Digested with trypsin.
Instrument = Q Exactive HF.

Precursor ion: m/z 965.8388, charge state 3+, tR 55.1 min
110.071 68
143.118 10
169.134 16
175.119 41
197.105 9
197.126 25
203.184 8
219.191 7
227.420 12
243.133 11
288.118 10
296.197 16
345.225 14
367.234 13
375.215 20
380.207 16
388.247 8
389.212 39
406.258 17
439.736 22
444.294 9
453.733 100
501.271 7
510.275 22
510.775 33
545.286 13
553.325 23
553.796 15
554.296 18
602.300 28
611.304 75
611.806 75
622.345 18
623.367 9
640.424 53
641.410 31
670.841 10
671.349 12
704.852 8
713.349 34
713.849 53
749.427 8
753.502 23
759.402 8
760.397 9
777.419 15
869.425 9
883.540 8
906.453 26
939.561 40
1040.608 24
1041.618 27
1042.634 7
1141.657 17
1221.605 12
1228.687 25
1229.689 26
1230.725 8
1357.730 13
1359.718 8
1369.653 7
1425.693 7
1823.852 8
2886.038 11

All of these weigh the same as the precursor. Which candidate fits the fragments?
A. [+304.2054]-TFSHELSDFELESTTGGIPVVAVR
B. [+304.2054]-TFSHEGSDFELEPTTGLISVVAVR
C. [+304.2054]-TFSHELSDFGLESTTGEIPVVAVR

Choose C, [+304.2054]-TFSHELSDFGLESTTGEIPVVAVR.

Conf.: 99%
Fragment annotation: 175.119 y1; 345.225 y3; 444.294 y4; 753.502 y7; 939.561 y9; 1040.608 y10; 1141.657 y11; 1228.687 y12; 1357.730 y13; 406.258 b1; 553.325 b2; 777.419 b4; 389.212 b4^2+; 906.453 b5; 453.733 b5^2+; 510.275 b6^2+; 553.796 b7^2+; 1221.605 b8; 611.304 b8^2+; 1425.693 b10; 713.349 b10^2+; 622.345 b3-H2O; 759.402 b4-H2O; 380.207 b4-H2O^2+; 501.271 b6-H2O^2+; 602.300 b8-H2O^2+; 749.427 a4; 169.134 int(PV-CO); 197.126 int(PV); 243.133 int(EL); 288.118 int(TGE); 296.197 int(PVV); 367.234 int(PVVA); 110.071 Imm-H; 554.296 b7^2+ isotope; 611.806 b8^2+ isotope; 713.849 b10^2+ isotope; 1041.618 y10 isotope; 1229.689 y12 isotope